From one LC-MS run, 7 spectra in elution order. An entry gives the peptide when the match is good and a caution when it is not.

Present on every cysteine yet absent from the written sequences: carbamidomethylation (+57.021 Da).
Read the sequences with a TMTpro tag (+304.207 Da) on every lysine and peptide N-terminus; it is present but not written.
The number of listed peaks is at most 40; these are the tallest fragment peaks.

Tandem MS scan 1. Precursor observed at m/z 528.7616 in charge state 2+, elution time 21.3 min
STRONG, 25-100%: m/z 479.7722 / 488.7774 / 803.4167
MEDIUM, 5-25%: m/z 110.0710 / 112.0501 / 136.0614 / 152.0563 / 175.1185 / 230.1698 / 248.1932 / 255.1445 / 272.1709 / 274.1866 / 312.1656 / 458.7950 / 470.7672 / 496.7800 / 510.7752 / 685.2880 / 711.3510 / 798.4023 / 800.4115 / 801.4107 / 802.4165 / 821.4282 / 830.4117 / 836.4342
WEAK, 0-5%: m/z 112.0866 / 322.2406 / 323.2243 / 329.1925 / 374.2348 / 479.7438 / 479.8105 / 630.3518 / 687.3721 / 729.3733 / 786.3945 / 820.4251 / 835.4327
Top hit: T(ph)ANGGPR (tentative)
Neutral mass: 1055.509 Da
Annotated peaks: 112.09 R-NH3 immonium; 175.12 y1; 255.14 y2-NH3; 272.17 y2; 312.17 y3-NH3; 329.19 y3; 479.77 parent-H3PO4 2+; 630.35 b4-H3PO4; 687.37 b5-H3PO4

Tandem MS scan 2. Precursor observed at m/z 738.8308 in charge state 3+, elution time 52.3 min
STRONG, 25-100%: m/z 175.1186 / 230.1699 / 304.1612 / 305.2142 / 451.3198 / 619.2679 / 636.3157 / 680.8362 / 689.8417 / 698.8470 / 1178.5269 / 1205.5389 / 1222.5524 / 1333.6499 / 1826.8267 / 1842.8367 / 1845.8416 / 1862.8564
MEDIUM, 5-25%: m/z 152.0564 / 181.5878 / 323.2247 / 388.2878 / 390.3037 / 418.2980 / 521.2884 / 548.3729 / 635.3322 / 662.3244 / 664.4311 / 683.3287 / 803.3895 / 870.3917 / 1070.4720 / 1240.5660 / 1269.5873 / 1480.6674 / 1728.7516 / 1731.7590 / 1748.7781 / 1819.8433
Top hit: no confident match
Neutral mass: 2213.471 Da

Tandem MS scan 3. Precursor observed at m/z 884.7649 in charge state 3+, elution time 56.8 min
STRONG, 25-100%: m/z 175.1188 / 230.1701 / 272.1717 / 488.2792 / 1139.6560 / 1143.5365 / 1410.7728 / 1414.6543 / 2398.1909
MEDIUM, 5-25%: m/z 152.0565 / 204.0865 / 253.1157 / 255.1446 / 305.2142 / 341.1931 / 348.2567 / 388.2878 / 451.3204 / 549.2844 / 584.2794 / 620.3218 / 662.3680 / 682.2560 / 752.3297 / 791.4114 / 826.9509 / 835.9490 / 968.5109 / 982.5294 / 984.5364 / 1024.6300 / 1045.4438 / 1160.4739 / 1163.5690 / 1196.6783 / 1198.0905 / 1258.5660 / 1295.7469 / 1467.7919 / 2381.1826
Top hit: no reliable match
Neutral mass: 2651.273 Da

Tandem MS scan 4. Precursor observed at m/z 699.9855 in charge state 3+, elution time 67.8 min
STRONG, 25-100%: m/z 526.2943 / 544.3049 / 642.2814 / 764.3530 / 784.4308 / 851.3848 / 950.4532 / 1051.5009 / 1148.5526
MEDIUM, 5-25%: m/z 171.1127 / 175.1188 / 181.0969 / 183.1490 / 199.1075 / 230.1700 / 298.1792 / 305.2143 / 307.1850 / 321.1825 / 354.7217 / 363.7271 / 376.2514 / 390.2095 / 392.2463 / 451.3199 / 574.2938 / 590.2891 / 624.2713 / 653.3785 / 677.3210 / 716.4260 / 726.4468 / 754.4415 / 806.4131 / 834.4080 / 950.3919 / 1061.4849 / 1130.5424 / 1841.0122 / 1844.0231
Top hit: SS(ph)T(ph)PLPTVSSSAENTR (fairly confident)
Monoisotopic mass: 2096.9353 Da | Precursor error: -0.3 ppm | Cleavages seen: 10 of 15 | Protein match: Lamina-associated polypeptide 2, isoforms alpha/zeta (Tmpo, Q61033) | Neutral mass: 2096.935 Da
Annotated peaks: 171.11 internal-PT-CO; 175.12 y1; 181.10 internal-PT-H2O; 199.11 internal-PT; 305.21 cleaved tag; 390.21 y3; 392.25 b1; 590.29 y5; 642.28 b3-H3PO4; 677.32 y6; 764.35 y7; 851.38 y8; 950.39 b5; 950.45 y9; 1051.50 y10; 1130.54 y11-H2O; 1148.55 y11

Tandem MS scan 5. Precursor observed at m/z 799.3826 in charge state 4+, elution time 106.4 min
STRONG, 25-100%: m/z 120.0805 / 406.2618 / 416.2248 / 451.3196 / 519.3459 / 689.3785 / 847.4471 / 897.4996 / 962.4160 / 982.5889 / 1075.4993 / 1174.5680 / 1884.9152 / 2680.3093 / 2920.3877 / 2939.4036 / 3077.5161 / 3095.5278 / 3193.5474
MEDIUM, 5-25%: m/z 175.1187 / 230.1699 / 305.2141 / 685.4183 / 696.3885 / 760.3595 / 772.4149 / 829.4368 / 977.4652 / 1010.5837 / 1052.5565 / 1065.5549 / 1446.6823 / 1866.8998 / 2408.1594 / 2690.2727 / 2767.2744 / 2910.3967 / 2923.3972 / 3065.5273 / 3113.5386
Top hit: not identified
Neutral mass: 3193.501 Da

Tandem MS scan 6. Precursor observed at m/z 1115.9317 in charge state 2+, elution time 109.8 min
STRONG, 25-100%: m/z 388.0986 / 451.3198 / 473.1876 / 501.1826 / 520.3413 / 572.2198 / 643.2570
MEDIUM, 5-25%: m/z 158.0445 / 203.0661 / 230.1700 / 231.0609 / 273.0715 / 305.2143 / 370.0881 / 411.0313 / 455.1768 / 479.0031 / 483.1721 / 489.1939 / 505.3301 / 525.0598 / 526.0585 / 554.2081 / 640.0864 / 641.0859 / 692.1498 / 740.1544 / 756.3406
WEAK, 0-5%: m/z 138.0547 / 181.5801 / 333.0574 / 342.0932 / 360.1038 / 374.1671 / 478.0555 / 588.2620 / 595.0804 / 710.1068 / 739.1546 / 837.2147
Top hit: none found
Neutral mass: 2229.849 Da

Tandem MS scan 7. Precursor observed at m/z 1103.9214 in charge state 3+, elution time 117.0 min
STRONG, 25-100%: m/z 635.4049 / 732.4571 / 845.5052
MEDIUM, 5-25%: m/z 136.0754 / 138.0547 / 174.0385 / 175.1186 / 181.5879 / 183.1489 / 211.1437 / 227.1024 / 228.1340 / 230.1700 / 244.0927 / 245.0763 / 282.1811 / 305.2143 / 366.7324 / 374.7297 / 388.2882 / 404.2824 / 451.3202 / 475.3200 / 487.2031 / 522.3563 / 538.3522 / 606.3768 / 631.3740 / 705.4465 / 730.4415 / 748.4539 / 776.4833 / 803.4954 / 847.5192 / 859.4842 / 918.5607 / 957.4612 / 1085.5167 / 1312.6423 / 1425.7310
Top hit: VASS(ph)VEQLNIIEDEVSQPLAAPPSK (leaning); VAS(ph)SVEQLNIIEDEVSQPLAAPPSK (doubtful)
The fragments leave the site open.
Protein match: Membrane-associated phosphatidylinositol transfer protein 2 (Pitpnm2, Q6ZPQ6) | Neutral mass: 3308.742 Da
Annotated peaks under the best match: 183.15 internal-PL-CO; 211.14 internal-PL; 228.13 internal-LN; 245.08 internal-ED; 282.18 internal-PLA; 305.21 cleaved tag; 366.73 y4 2+; 404.28 b1; 451.32 y1; 475.32 b2; 487.20 internal-IEDE; 538.35 y2; 631.37 b4-H3PO4; 635.40 y3; 730.44 b5-H3PO4; 732.46 y4; 803.50 y5; 859.48 b6-H3PO4; 957.46 b6; 1085.52 b7; 1312.64 b9; 1425.73 b10

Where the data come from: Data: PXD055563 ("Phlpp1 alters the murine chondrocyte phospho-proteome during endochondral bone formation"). This one is from Mus musculus. Conditions of this sample: material: chondrocytes; extract: phosphopeptide enriched (Fe-NTA); fraction: 05. Proteins were digested with trypsin. Mass spectrometer: Orbitrap Fusion Lumos.